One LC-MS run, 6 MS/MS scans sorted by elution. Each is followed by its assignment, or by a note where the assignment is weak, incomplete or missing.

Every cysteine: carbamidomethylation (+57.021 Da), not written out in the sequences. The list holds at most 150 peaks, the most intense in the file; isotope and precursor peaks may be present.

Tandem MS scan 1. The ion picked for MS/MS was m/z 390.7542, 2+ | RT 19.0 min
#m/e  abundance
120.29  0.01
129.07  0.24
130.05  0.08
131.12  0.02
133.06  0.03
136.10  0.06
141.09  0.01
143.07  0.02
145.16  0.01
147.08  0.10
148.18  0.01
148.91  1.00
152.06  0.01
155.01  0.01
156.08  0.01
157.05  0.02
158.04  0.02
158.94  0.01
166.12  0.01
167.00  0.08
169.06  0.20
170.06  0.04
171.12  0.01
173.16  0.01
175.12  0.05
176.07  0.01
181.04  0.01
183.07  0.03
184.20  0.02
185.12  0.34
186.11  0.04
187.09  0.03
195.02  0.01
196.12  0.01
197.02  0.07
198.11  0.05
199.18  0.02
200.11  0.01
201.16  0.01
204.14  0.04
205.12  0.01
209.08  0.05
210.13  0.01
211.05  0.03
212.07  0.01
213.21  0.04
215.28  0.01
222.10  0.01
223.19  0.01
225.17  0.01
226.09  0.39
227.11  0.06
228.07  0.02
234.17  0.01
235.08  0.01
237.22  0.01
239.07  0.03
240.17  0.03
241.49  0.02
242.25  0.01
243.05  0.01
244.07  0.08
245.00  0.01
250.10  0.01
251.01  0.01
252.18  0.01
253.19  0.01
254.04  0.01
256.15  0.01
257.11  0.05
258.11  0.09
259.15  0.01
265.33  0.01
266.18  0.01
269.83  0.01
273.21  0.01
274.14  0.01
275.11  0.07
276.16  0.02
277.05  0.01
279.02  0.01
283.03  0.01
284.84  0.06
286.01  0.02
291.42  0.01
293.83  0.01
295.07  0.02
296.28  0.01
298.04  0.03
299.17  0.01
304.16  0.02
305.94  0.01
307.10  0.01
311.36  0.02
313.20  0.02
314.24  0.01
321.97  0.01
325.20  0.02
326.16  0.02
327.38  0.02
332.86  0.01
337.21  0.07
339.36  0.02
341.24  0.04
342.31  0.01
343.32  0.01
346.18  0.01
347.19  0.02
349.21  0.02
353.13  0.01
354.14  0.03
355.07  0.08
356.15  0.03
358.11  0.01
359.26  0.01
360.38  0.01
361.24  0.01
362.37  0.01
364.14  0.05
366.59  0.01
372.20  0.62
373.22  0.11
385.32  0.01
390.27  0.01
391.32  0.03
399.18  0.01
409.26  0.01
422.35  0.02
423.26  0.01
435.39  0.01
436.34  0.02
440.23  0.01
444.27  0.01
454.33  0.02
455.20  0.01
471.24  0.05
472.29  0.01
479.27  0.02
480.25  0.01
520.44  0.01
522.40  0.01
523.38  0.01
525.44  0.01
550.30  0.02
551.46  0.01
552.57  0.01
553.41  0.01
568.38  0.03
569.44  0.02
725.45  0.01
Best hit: VLPVPQK
Probability correct: 90%
Modified residues: none
Share of listed intensity explained: 32%
Order not fixed by the main ion series: V1-L2
Fragment assignments:
372.20 y3
185.12 a2
129.07 y1-H2O
373.22 y3 iso1
147.08 y1
258.11 y2-NH3
355.07 y3-NH3
275.11 y2
471.24 y4
257.11 y2-H2O
213.21 b2
568.38 y5
354.14 y3-H2O
356.15 y3-NH3 iso1
569.44 y5 iso1
472.29 y4 iso1

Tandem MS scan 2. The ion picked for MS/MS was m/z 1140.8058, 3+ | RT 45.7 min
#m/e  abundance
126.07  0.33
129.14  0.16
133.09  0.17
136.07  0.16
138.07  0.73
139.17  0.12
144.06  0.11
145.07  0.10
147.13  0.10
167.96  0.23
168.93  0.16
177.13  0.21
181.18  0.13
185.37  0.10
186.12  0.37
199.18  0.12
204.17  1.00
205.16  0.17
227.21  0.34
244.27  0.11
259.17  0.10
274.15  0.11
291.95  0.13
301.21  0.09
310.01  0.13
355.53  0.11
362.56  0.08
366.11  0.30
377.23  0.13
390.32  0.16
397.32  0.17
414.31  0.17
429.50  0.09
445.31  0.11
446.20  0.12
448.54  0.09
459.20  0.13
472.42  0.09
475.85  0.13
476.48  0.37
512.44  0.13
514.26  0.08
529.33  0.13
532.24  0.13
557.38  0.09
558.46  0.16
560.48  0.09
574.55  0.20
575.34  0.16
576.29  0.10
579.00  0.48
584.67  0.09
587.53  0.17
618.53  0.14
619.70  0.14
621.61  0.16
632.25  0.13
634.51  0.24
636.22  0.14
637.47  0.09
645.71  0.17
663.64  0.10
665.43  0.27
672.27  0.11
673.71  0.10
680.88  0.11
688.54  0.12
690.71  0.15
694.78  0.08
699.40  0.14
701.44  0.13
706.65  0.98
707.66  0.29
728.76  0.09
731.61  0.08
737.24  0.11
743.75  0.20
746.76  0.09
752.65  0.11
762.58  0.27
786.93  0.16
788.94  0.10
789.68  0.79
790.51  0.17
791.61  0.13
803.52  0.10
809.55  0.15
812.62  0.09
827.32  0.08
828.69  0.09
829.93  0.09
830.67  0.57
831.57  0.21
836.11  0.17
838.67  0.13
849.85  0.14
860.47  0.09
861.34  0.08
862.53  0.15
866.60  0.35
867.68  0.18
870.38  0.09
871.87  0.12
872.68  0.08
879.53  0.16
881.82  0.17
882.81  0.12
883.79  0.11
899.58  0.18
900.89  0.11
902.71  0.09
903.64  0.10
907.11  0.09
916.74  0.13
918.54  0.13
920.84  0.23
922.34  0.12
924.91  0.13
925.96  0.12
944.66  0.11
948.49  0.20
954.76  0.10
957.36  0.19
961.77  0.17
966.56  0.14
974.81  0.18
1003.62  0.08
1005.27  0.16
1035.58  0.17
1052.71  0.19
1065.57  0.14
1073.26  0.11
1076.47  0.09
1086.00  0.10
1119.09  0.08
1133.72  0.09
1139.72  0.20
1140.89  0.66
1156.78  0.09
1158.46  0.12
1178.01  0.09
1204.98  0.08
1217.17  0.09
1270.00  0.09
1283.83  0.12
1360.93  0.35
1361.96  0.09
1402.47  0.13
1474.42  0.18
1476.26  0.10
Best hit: GFPCRPALGECDLPEYCDGSSGECPPDSYK
Probability correct: 90%
Modified residues: only the fixed ones
Share of listed intensity explained: 14%
Order not fixed by the main ion series: G1-R5, P6-L8, G9-D12, P14-D18, G19-S21, G22-E23, S28-K30
Fragment assignments:
706.65 y6
866.60 y7
1360.93 b12
707.66 y6 iso1
1052.71 y9
899.58 b8
867.68 y7 iso1
974.81 y17^2
397.32 y3
618.53 b5
512.44 y4
1402.47 y25^2
1283.83 y12
1361.96 b12 iso1

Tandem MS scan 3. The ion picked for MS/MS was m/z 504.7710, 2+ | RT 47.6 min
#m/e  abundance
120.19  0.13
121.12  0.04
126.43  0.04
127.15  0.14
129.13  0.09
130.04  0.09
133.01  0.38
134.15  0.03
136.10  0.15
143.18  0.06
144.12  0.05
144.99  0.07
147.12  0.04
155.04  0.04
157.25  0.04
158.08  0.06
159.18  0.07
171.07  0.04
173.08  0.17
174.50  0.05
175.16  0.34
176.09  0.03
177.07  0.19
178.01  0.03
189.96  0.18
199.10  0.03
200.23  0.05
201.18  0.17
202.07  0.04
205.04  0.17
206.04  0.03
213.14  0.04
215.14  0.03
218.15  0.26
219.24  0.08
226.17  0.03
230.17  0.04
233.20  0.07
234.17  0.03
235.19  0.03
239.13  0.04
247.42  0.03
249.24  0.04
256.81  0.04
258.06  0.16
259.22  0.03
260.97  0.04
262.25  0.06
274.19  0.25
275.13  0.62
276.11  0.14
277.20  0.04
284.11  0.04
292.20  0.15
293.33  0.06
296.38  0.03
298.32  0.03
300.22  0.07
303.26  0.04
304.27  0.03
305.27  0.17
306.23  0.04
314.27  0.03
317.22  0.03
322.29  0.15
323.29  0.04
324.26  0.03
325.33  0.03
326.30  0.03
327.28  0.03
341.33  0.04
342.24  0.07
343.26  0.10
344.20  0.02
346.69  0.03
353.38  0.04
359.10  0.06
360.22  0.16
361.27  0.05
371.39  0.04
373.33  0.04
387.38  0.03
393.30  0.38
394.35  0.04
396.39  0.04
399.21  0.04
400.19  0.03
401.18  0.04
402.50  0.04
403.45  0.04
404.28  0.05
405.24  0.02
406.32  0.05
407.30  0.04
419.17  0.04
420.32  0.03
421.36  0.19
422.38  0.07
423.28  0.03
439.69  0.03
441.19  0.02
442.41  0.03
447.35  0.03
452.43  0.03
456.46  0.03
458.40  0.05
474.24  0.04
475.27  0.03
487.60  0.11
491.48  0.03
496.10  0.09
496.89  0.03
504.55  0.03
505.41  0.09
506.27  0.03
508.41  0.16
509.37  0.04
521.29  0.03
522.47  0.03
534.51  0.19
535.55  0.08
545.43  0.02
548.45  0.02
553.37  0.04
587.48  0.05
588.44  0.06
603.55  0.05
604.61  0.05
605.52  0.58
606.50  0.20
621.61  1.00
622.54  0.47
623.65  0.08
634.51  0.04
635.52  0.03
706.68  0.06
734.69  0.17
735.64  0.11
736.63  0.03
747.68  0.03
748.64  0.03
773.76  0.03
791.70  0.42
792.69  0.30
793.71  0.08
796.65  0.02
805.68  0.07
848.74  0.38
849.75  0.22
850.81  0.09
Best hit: GCGKAFIQK
Probability correct: 70%
Fragment assignments:
621.61 b6
275.13 b3 or y2
622.54 b6 iso1
791.70 y7
218.15 b2
734.69 y6
120.19 imm F
496.10 prec-H2O^2
200.23 b2-H2O

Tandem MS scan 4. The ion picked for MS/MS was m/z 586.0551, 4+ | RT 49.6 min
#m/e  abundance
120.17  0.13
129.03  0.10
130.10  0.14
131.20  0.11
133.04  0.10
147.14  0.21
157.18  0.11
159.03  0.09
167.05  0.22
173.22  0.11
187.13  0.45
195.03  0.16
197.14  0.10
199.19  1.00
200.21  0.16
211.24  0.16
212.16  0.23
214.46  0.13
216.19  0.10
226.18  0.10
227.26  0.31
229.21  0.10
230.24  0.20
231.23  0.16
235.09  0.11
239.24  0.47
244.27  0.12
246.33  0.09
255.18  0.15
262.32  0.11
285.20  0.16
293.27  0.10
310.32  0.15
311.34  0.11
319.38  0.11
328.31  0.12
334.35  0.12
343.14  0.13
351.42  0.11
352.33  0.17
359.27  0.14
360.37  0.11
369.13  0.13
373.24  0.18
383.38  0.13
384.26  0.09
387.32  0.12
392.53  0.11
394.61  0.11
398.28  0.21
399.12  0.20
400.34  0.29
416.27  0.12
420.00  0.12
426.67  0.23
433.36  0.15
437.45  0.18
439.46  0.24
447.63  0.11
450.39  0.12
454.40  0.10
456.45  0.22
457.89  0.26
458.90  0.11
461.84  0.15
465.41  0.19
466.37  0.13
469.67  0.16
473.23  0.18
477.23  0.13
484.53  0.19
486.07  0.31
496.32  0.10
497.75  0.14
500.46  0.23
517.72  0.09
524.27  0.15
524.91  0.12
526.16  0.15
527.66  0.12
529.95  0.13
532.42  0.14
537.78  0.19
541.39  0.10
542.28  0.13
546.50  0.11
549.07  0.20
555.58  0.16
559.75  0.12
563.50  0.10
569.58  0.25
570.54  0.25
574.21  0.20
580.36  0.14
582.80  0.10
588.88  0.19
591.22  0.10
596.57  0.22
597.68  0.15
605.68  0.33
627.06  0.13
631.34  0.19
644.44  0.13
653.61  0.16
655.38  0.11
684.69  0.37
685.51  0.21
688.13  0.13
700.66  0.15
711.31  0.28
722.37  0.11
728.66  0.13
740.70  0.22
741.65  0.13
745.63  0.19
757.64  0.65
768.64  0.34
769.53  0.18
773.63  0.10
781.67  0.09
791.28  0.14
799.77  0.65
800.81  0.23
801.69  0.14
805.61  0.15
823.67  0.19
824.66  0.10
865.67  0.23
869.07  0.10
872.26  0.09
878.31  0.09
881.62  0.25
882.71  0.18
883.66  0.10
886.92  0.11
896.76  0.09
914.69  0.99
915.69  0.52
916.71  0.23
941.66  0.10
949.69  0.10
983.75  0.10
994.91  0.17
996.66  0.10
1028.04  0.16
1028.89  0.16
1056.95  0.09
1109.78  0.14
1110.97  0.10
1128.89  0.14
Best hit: no peptide assigned

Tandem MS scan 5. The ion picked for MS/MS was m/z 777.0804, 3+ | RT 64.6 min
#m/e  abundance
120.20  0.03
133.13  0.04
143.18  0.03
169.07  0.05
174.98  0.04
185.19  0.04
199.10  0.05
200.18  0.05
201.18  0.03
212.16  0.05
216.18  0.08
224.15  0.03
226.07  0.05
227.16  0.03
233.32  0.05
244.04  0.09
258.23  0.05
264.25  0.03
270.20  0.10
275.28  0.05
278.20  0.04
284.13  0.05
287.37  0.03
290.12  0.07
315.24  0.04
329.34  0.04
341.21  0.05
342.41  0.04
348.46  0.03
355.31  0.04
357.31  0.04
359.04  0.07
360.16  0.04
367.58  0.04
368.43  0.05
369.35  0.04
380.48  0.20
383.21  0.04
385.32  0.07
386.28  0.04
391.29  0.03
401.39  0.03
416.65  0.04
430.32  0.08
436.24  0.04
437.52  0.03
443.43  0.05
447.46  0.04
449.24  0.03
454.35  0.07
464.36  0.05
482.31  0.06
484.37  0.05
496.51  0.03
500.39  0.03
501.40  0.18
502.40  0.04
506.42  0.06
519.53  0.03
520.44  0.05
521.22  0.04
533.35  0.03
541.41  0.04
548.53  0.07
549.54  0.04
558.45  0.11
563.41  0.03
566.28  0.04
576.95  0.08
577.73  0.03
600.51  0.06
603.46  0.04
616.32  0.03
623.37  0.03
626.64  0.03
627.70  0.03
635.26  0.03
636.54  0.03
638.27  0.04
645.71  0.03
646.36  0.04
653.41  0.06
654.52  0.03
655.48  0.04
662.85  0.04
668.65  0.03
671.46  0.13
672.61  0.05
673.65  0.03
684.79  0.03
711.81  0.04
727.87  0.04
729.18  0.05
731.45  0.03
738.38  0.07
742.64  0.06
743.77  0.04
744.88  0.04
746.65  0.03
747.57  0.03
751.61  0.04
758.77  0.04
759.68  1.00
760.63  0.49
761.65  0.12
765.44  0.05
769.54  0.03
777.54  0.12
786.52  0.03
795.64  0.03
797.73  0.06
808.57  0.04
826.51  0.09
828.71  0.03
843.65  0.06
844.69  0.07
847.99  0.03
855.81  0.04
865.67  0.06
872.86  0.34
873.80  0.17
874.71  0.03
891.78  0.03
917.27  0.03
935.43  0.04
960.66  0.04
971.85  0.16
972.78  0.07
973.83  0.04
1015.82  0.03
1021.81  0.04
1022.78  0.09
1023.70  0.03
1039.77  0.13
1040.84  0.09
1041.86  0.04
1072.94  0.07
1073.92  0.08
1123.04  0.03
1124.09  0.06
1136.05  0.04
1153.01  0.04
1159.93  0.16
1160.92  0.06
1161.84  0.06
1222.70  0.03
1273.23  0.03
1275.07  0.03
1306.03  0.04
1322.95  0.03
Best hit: not identified

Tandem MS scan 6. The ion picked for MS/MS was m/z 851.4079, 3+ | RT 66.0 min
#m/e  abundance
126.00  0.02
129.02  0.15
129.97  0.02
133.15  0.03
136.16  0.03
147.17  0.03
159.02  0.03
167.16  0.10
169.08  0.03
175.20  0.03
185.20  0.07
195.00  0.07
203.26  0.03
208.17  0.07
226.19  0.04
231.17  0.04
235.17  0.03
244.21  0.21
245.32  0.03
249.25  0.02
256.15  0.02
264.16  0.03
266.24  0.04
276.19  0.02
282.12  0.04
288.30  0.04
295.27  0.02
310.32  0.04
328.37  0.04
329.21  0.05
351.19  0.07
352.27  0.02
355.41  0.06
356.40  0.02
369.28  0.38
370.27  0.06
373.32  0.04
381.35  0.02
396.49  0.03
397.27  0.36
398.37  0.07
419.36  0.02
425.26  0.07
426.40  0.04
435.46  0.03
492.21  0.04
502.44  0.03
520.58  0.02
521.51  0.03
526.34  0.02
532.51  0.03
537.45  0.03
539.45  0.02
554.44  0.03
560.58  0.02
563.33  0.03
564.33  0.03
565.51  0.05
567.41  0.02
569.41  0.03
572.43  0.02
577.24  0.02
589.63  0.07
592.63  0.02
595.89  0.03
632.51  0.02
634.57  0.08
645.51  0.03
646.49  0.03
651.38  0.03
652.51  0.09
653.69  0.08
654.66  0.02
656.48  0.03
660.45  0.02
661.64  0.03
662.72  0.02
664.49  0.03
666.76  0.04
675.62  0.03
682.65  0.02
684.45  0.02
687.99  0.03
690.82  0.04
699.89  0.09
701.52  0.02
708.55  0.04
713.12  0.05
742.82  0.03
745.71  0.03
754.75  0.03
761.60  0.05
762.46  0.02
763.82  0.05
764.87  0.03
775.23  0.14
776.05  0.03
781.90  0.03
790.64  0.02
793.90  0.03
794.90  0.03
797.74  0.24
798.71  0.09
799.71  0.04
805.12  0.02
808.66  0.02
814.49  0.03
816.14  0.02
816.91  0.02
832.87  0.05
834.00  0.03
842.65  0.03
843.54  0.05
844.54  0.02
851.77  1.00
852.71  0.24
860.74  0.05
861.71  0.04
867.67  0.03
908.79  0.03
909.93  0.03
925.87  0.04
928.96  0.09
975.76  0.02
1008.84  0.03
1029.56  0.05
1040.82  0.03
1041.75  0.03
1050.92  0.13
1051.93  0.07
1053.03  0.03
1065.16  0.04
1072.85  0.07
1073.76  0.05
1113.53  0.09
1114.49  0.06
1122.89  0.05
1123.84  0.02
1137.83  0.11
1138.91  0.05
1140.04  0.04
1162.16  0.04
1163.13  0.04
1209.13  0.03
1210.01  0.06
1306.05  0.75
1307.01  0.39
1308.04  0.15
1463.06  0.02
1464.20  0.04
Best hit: DDPPACYATVFDKFQPLVDEPK
Probability correct: 95%
Modified residues: only the fixed ones
Share of listed intensity explained: 15%
Order not fixed by the main ion series: A5-K13, F14-Q15, L17-D19
Fragment assignments:
397.27 a4
797.74 y7
244.21 y2
1113.53 y19^2
798.71 y7 iso1
351.19 y6^2
1072.85 y9
425.26 b4
355.41 y3-H2O
1073.76 y9 iso1
231.17 b2
373.32 y3
136.16 imm Y
147.17 y1

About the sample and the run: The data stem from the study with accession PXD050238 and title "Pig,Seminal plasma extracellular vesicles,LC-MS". The sample was sourced from Sus scrofa domesticus. Recorded for this sample: strain: Yorkshire; material: seminal plasma extracellular vesicles; extract: ultracentrifugation-isolated vesicles, urea lysis, FASP trypsin digest. The proteins had been digested by trypsin. Note that the data were acquired on Orbitrap Fusion with HCD fragmentation. Fragment tolerance: 0.5 m/z.